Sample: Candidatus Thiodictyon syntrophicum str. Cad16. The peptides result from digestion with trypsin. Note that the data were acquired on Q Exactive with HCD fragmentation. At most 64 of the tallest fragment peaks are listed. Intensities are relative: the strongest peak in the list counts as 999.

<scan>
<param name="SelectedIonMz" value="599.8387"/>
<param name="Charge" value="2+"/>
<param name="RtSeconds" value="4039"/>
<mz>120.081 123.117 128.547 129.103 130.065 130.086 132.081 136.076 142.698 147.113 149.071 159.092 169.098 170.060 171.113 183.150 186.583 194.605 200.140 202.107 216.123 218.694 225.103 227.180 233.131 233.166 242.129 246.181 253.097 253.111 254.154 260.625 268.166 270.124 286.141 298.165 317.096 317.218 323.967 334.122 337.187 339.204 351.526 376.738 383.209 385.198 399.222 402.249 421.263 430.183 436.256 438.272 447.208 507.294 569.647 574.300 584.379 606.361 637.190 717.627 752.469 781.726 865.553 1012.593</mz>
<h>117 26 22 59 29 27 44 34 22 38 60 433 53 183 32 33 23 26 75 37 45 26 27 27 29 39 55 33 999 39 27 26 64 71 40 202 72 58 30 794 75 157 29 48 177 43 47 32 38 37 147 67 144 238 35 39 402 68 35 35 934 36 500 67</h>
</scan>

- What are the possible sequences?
  WM(+15.99)LPAPAVAVK
Assignment confidence: almost certain

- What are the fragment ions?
  129.103 y1-18
130.086 y1-17
147.113 y1
159.092 immonium W
169.098 int PA
171.113 int AV
246.181 y2
268.166 int PAV
270.124 b2-64
317.218 y3
334.122 b2
337.187 int PAPA
339.204 int APAV
376.738 y8^2
383.209 b3-64
436.256 int PAPAV
438.272 int PAVAV
447.208 b3
507.294 int PAPAVA
584.379 y6
752.469 y8
865.553 y9
1012.593 y10

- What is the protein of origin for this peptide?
  Epimerase (THSYN_10985, A0A2K8U7A3), residues 243 to 253.